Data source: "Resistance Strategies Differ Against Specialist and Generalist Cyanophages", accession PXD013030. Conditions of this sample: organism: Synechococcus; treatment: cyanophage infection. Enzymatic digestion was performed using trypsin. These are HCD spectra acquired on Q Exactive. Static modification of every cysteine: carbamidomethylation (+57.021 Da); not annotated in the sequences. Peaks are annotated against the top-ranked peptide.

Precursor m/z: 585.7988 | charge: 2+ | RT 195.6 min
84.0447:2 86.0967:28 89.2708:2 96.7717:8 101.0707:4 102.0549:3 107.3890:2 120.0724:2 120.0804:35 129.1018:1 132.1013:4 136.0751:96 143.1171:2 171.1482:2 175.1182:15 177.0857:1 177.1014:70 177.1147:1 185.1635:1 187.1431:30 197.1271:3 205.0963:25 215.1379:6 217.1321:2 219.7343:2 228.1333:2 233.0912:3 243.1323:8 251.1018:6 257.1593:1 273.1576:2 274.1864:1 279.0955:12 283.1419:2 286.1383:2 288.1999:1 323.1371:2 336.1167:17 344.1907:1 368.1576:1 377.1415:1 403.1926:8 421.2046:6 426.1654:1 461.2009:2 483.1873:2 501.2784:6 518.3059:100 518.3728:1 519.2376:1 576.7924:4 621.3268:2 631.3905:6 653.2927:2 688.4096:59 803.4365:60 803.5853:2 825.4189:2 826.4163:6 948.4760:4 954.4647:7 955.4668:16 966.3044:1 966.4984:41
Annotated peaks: 86.0967 imm. L/I, 120.0804 imm. F, 136.0751 imm. Y, 175.1182 y1, 177.1014 a2, 205.0963 b2, 251.1018 internal-YD-CO, 257.1593 y2-NH3, 274.1864 y2, 279.0955 internal-YD, 286.1383 internal-DGL, 336.1167 internal-YDG, 368.1576 b3, 426.1654 internal-FYD, 483.1873 b4, 501.2784 y4-NH3, 518.3059 y4, 576.7924 precursor-H2O^2, 631.3905 y5, 653.2927 b6, 688.4096 y6, 803.4365 y7, 966.4984 y8
Possible sequences:
- GFYDGLPFVR | 0.99
Modified residues: none
Error: -3.3 ppm
Share of listed intensity explained: 79%
Stretches of unproven order: G1-F2, P7-F8